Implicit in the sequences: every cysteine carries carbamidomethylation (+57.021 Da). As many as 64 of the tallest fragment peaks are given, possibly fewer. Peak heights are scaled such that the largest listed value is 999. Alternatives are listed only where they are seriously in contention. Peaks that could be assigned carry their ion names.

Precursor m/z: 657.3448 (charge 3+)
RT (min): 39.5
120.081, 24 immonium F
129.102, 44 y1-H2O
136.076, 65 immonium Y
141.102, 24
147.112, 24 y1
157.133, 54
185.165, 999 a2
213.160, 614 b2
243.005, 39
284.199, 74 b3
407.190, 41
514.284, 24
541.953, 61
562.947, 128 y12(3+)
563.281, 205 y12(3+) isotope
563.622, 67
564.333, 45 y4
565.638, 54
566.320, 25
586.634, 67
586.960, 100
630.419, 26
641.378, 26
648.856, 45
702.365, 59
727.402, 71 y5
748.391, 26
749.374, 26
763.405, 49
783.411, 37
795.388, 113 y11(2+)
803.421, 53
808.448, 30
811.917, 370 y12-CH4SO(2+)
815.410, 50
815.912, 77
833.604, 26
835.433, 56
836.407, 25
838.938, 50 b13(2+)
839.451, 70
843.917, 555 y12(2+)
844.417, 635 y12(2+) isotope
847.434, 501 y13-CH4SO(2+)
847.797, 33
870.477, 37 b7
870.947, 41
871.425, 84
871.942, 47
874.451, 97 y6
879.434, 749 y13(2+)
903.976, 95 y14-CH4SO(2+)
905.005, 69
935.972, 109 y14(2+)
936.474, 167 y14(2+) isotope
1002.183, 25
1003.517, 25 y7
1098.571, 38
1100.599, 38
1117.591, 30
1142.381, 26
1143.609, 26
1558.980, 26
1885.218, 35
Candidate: VIAPWRM[+15.9949]PEFYNRFK
Conf.: secure, 99%
Runners-up: n/a
Elemental formula: C94H136N24O21S | Calculated monoisotopic mass: 1969.0033 Da | Mass error: +4.7 ppm | Explained intensity: 77% | From protein: Argininosuccinate synthase (ASS1, P00966) | Location: 141-155 | Observed mass: 1969.013 Da

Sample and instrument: The biological material was derived from Homo sapiens. Peptides were produced with trypsin as the protease. Fragmented using HCD.